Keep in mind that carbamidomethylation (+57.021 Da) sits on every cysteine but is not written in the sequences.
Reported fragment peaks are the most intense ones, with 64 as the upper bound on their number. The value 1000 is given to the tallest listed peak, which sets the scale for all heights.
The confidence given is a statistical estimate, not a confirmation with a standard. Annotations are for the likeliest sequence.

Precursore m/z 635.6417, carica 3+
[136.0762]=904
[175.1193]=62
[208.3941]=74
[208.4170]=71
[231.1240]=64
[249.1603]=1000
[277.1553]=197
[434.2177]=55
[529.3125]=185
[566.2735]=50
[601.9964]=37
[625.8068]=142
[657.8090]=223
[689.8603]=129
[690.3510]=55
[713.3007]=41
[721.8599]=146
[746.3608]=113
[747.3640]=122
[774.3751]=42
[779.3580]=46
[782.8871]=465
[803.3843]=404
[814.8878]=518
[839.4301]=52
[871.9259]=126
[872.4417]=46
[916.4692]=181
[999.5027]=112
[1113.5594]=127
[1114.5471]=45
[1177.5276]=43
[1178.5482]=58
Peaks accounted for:
- 175.1193: y1
- 529.3125: y4
- 746.3608: y6
- 803.3843: y7
- 916.4692: y8
- 657.8090: y11^2
- 721.8599: y12^2
- 779.3580: y13^2
- 814.8878: y14^2
- 277.1553: b2
- 999.5027: y9-CH4SO
- 625.8068: y11-CH4SO^2
- 689.8603: y12-CH4SO^2
- 747.3640: y13-CH4SO^2
- 782.8871: y14-CH4SO^2
- 249.1603: a2
- 136.0762: imm Y
Possible identities:
* YIADKHNM(ox)LGGCPKER | 0.98
Theoretical neutral mass: 1903.9033 Da
Precursor mass error: -0.0 ppm
Bond coverage: 9 of 15
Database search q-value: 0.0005
Protein match: Glutathione S-transferase class-mu 26 kDa isozyme (P08515)
Neutral mass: 1903.903 Da

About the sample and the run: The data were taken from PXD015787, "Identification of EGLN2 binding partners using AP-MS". The sample derives from Homo sapiens. Sample conditions: material: cell lysate GST pull-down; extract: GST affinity purification, tryptic peptides. Digestion was done with trypsin. Instrument and fragmentation method: Q Exactive, HCD.